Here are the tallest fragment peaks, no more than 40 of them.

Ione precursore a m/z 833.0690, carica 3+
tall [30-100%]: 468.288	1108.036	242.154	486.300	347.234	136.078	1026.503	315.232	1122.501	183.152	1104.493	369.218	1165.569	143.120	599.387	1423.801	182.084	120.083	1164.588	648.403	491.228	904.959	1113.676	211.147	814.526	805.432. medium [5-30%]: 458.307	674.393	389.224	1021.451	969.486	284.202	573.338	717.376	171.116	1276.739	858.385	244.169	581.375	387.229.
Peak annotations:
182.084,y1
491.228,y4
1165.569,y10
858.385,b8
1021.451,b9
1122.501,b10
1104.493,b10-H2O
120.083,immonium F
136.078,immonium Y
Possible identities:
  NTFSHGVDYTPIADFDLLHTAY (0.90)
Molecular formula: C115H161N27O36
Matched intensity: 22%
Backbone bonds with an ion: 6 of 21
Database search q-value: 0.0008
Protein's organism: Brochothrix thermosphacta
Peptide ends: one end was not made by the enzyme

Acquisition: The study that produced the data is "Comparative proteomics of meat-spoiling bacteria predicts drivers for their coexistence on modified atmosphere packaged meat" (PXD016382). Sample details: material: bacterial cells; medium: meat simulation medium; time: exponential growth phase. Enzymatic digestion was performed using trypsin. The spectra come from Q Exactive HF-X, and fragmentation was by HCD.